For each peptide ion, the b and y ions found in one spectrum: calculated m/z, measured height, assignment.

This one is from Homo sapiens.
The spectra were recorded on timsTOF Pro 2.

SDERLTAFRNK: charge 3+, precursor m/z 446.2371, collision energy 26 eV
244.6086	51	b4++
261.1557	65	y2
417.2568	50	y3
488.2100	98	b4
503.3012	57	y8++
538.7778	27	b9++
564.3253	27	y4
567.8226	99	y9++
595.7993	51	b10++
601.2940	63	b5
625.3360	100	y10++
635.3624	43	y5
702.3417	15	b6
736.4100	31	y6
773.3788	55	b7
849.4941	28	y7

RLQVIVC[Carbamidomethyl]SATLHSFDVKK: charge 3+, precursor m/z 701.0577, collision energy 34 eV
275.2078	38	y2
305.7054	89	b5++
374.2762	32	y3
398.2510	100	b3
430.7349	68	y7++
497.3195	33	b4
537.8007	31	y9++
564.8134	53	b10++
573.3193	81	y10++
610.4035	40	b5
616.8353	45	y11++
636.3715	37	y5
689.8848	75	b12++
696.8506	37	y12++
709.4719	82	b6
723.4036	63	y6
733.4008	42	b13++
746.3848	66	y13++
806.9351	46	b14++
860.4625	65	y7
864.4485	43	b15++
869.5026	46	b7
913.9827	72	b16++
956.5346	31	b8
973.5466	35	y8
978.0302	52	b17++
1027.5717	32	b9
1074.5942	50	y9
1128.6194	34	b10
1145.6313	58	y10
1232.6633	34	y11
1241.7035	27	b11
1392.6940	21	y12

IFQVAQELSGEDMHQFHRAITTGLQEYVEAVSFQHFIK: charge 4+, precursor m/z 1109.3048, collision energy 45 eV
389.2183	82	b3
488.2867	55	b4
538.7980	60	y9++
559.3239	100	b5
672.3828	41	y5
816.4250	69	b7
1005.5516	40	y8
1049.0363	83	y18++
1076.5887	48	y9
1077.5129	18	b18++
1205.6313	52	y10
1304.6997	25	y11
1317.6321	60	b12

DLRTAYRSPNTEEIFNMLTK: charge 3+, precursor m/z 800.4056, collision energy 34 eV
377.2018	100	y6++
767.3682	93	b13++
897.4445	97	b15++
954.4659	71	b16++
1019.9862	52	b17++
1076.5282	56	b18++
1127.0520	68	b19++

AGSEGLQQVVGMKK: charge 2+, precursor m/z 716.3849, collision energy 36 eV
463.2697	59	y4
562.3381	71	y5
643.3046	6	b7
771.3632	42	b8
789.4651	34	y7
870.4316	100	b9
969.5000	49	b10
1030.6078	6	y9
1087.6293	29	y10
1303.7039	50	y12

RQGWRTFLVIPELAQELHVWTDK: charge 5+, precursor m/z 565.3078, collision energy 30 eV
523.2881	11	b8++
572.8223	53	b9++
629.3644	82	b10++
648.3351	31	y5
783.4016	100	y13++
785.3940	62	y6
1027.5208	63	y8
1045.5690	54	b8

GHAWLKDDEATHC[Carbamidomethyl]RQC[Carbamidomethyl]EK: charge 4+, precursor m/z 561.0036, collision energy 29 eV
404.7086	11	b7++
436.1860	31	y3
452.2041	31	b4
509.2213	35	y7++
559.7451	47	y8++
562.2620	100	b10++
565.2881	23	b5
595.2637	34	y9++
659.7850	39	y10++
717.2985	46	y11++
720.3458	26	y5
774.8120	45	y12++
808.4100	32	b7
838.8594	38	y13++
839.3812	29	b14++
880.3764	9	y6
895.4014	38	y14++
1017.4353	24	y7
1118.4830	22	y8
1189.5201	24	y9